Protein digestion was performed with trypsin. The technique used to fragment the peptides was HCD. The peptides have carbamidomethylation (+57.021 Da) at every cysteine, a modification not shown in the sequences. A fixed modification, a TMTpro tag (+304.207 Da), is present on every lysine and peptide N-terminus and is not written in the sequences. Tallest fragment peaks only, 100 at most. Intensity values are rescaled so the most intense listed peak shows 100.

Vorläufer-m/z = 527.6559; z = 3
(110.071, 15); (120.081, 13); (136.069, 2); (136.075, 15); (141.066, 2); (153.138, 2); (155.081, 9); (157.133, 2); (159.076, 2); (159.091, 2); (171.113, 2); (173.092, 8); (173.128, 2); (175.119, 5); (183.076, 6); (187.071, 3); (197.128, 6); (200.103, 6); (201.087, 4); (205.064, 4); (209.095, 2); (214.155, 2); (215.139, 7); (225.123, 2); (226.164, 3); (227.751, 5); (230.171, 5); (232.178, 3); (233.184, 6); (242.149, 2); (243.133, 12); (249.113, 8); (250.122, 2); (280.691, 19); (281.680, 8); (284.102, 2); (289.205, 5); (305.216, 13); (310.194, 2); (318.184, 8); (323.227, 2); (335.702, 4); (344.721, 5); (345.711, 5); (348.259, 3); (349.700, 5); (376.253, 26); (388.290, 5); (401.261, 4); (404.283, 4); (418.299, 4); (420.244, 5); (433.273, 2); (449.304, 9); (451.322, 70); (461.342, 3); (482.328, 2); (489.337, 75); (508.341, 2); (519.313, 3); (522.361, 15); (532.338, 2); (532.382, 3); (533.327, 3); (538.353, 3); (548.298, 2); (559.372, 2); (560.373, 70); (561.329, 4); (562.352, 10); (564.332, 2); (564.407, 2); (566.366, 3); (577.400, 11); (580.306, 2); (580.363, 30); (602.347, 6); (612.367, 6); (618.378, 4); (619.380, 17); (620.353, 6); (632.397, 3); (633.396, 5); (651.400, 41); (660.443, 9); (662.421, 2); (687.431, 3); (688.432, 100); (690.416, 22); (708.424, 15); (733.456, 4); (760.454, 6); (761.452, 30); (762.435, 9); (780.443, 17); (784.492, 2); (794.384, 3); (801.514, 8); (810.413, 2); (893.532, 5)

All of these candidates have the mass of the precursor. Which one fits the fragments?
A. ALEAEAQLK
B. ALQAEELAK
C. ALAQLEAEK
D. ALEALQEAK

Answer: C (ALAQLEAEK). Matched b and y ion counts: 6 for A, 7 for B, 11 for C and 7 for D.

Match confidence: confident
Ions assigned: 173.092 internal EA-CO | 183.076 internal EA-H2O | 200.103 internal AQ | 201.087 internal EA | 214.155 internal QL-CO | 215.139 internal LE-CO | 225.123 internal LE-H2O | 226.164 y1++ | 242.149 internal QL | 243.133 internal LE | 281.680 y2-H2O++ | 305.216 tag ion | 348.259 a1 | 376.253 b1 | 451.322 y1 | 461.342 a2 | 489.337 b2 | 532.382 a3 | 560.373 b3 | 562.352 y2-H2O | 580.363 y2 | 633.396 y3-H2O | 651.400 y3 | 688.432 b4 | 762.435 y4-H2O | 780.443 y4 | 784.492 b5-NH3 | 801.514 b5 | 893.532 y5